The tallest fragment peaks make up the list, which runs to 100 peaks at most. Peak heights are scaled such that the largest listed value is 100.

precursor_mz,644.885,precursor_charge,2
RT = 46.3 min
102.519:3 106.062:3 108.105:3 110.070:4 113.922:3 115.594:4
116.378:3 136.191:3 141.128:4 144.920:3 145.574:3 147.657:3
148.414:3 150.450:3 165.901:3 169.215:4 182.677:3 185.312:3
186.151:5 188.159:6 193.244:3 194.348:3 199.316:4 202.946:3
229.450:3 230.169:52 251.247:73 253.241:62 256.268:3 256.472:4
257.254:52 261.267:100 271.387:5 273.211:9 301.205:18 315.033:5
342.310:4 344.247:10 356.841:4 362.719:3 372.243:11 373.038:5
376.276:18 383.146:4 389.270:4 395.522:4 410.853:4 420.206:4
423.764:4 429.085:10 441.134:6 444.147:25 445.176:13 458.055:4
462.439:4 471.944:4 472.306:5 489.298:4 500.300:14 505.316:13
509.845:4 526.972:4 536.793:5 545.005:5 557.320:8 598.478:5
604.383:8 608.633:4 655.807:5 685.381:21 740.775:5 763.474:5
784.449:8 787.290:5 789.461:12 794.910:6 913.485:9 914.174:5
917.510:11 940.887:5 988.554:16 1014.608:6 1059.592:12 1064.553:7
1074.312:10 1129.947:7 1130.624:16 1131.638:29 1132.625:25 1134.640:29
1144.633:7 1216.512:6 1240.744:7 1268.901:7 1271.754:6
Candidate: (tmt)-AAQGQVEK(tmt) 0.99
Chemical formula: C50[13C]8H99N13[15N]2O17
Theoretical neutral mass: 1287.7552 Da
Protein's organism: Mytilus galloprovincialis
Observed mass: 1287.755 Da
Peak annotations: whole tag 230.169, a_1 273.211, b_1 301.205, a_2 344.247, b_2 372.243, y_1 376.276, a_3 472.306, b_3 500.300, y_2 505.316, b_4 557.320, y_3 604.383, b_5 685.381, b_6 784.449, y_5 789.461, b_7 913.485, y_6 917.510, y_7 988.554

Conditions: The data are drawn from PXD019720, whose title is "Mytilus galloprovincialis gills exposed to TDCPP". Origin (species): Mytilus galloprovincialis. The sample: run type: fraction series; material: gills; mixed conditions: control, solvent control (acetone) and TDCPP 10 µg/L at 7 and 28 days; extract: high pH reversed-phase peptide fraction; fraction: fraction 3. Proteins were subjected to digestion with trypsin. What were the spectra measured on? LTQ Orbitrap Elite.